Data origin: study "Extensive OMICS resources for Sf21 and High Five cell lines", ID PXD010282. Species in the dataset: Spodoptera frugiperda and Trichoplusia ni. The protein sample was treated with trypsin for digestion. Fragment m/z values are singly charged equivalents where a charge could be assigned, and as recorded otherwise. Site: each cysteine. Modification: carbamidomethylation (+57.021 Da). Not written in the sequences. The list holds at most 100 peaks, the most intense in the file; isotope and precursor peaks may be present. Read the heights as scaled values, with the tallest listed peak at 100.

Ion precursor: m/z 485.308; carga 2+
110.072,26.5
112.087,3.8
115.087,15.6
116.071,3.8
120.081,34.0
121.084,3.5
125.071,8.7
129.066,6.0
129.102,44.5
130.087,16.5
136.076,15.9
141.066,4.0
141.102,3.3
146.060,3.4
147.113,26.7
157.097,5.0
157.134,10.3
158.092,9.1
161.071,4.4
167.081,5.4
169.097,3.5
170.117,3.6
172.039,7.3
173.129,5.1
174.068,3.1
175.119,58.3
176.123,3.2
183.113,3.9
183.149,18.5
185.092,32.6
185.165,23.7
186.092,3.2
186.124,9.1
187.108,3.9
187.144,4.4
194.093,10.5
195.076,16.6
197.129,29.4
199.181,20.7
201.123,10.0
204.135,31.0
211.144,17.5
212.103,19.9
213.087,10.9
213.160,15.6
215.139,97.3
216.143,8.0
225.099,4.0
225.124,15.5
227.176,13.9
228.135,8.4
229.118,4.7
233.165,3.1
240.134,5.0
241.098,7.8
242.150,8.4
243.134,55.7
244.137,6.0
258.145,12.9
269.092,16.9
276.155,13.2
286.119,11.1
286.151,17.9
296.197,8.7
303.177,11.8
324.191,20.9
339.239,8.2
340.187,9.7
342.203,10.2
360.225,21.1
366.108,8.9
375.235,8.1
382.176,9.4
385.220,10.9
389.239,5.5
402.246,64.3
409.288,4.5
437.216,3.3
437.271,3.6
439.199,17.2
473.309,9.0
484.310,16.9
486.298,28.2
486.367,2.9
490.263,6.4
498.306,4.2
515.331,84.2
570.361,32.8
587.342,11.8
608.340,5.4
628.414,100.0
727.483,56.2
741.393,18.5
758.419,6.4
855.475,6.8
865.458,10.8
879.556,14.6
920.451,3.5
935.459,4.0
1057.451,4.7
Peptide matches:
1) ELVLIVQR	secure
Monoisotopic mass: 968.6019 Da
Matched intensity: 46%
Backbone bonds with an ion: 6 of 7
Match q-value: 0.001
Observed mass: 968.601 Da
Peak assignments: y1 175.119, y2 303.177, y3 402.246, y4 515.331, y5 628.414, y6 727.483, b2 243.134, b3 342.203, y1-NH3 158.092, y2-NH3 286.151, y3-NH3 385.220, y4-NH3 498.306, b2-H2O 225.124, b3-H2O 324.191, a2 215.139, LV-CO internal 185.165, LI-CO internal 199.181, LV internal 213.160, LI internal 227.176, VQ internal 228.135, immonium R-NH3 112.087, y1+i 176.123, a2+i 216.143, b2+i 244.137